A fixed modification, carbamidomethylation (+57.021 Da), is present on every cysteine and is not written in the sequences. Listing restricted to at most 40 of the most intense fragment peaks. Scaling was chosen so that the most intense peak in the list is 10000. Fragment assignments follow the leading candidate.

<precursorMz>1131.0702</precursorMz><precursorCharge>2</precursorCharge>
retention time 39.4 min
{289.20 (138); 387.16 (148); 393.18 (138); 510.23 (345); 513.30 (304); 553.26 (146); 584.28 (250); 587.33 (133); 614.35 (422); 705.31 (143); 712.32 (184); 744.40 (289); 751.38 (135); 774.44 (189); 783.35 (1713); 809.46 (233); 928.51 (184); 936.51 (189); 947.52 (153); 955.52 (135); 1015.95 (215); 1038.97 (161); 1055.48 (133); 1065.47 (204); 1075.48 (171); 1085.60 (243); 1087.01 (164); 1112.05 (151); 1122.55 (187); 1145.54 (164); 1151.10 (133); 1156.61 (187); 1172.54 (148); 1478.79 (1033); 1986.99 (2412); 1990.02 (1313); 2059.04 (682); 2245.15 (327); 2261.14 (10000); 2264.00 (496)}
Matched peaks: y13 1478.79; y19 2059.04; b7 712.32; b8 +A 783.35; prec-NH3++ 1122.55; prec 2261.14
Best hit: TTAPPDEAPPEALLDETPIQR
Assignment confidence: probable
Could also be: nothing close
PTMs: none
Elemental formula: C98H157N25O36
Calculated mass: 2260.1223 Da
Precursor mass error: +1.6 ppm
Explained intensity: 57%
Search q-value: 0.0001

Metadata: The sample analysed here came from Caulobacter vibrioides NA1000. Sample conditions: strain: NA1000; material: whole cells. Proteolysis: trypsin. For these measurements the instrument was timsTOF Pro.